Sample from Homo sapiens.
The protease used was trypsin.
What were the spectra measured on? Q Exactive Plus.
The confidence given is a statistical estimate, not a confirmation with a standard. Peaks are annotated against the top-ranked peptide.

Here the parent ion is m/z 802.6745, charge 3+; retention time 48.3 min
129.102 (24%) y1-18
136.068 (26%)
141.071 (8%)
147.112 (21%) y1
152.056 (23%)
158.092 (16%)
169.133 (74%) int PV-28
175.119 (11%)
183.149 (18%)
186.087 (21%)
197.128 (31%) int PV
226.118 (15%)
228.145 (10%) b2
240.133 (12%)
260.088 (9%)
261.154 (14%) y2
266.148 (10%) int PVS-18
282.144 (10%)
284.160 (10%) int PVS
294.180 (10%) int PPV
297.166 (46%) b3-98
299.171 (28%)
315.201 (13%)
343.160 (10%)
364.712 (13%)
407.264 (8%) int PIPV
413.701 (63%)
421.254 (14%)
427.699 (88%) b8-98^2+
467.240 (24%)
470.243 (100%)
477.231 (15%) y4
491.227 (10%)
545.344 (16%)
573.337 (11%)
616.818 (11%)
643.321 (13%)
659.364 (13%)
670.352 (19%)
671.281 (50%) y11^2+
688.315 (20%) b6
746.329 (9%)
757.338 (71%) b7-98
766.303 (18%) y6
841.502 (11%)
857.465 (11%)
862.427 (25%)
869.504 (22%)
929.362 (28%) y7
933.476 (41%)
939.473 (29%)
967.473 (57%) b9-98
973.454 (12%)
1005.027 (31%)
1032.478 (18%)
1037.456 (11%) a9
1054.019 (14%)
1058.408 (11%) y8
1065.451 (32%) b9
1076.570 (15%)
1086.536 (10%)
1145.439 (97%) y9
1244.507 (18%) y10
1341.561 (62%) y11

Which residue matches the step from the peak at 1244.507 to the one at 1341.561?
Taking the difference yields 97.054, in agreement with proline (P), residue mass 97.053.

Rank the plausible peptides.
1. RAS[Phospho]PPVS[Phospho]PIPVSEYC[Carbamidomethyl]ESENK	99%